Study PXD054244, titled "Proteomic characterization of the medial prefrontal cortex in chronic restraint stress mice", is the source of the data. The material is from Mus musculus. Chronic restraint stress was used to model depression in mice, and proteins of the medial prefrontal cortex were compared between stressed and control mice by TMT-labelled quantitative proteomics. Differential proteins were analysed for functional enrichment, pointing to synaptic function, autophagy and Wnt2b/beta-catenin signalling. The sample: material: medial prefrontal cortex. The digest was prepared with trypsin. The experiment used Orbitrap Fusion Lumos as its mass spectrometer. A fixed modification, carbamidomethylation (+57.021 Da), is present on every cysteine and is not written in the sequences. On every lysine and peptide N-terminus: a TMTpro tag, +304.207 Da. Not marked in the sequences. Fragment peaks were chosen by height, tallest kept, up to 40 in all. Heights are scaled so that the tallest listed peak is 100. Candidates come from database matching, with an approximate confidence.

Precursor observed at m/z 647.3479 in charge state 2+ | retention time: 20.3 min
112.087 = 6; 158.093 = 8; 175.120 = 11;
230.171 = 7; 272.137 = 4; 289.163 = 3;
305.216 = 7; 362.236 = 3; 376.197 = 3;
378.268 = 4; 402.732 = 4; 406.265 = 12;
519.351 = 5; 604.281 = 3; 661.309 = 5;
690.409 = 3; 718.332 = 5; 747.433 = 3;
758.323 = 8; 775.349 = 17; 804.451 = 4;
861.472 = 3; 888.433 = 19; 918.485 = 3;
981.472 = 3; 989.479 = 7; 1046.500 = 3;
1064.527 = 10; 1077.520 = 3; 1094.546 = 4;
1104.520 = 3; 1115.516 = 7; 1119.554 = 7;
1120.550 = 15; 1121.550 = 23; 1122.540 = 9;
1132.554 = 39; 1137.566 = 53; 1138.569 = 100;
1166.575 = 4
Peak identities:
y1 175.12
y3 289.16
y4 376.20
y8 604.28
y9 661.31
y10 718.33
y11 775.35
y12 888.43
b1 406.27
b2 519.35
b5 690.41
b6 747.43
b7 804.45
b8 861.47
b9 918.49
b12 1119.55
y1-NH3 158.09
y3-NH3 272.14
y11-NH3 758.32
a1 378.27
immonium R-NH3 112.09
cleaved tag 305.22
Putative peptide: TLGGGGGGGSGGR - confident, 99%
Mods: only the fixed ones; Formula: C45[13C]7H89N17[15N]2O19; Monoisotopic mass: 1292.6758 Da; Matched intensity: 33%; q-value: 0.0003; Protein match: SRC kinase signaling inhibitor 1 (Srcin1, Q9QWI6); Location: 64-76; Measured neutral mass: 1292.681 Da; Residues the ladder does not order: none